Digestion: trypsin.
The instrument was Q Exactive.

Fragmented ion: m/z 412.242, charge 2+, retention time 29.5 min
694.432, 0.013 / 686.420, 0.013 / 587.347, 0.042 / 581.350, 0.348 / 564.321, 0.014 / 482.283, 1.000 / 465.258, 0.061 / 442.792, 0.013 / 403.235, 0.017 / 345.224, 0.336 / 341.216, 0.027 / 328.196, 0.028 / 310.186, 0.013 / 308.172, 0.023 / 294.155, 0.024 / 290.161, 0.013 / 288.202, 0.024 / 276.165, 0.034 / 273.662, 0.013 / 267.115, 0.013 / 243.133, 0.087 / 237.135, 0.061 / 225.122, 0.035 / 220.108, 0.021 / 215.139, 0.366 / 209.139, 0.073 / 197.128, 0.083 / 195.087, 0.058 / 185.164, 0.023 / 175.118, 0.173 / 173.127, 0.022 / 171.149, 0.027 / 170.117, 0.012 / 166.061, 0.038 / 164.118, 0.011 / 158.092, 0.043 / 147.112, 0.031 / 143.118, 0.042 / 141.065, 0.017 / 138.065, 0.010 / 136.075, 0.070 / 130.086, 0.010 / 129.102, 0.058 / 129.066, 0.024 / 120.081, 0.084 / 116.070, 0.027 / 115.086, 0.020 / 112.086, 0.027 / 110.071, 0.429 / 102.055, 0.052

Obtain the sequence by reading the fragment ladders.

The precursor m/z of 412.242 at charge 2+ translates to a neutral mass of 822.469 Da.

y series read C-terminus first; origin at water plus a proton (19.018):
y1 175.118: +156.100 = R
y2 288.202: +113.084 = L/I
y3 345.224: +57.022 = G
y4 482.283: +137.059 = H
y5 581.350: +99.067 = V
y6 694.432: +113.082 = L/I
Between the last y ion and the whole peptide (MH+): 129.04 = E

The peptide assignment is ELVHGLR, for which the calculated mass is 822.471 Da. The ladders do not distinguish L from I.

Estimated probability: 0.99
Interpreted peaks: 102.06 -> a1 | 110.07 -> imm H | 112.09 -> imm R-NH3 | 158.09 -> y1-NH3 | 175.12 -> y1 | 195.09 -> internal HG | 209.14 -> internal VH-CO | 215.14 -> a2 | 225.12 -> b2-H2O | 237.14 -> internal VH | 243.13 -> b2 | 288.20 -> y2 | 294.16 -> internal VHG | 308.17 -> internal HGL | 328.20 -> y3-NH3 | 345.22 -> y3 | 403.24 -> precursor-H2O++ | 465.26 -> y4-NH3 | 482.28 -> y4 | 564.32 -> y5-NH3 | 581.35 -> y5 | 694.43 -> y6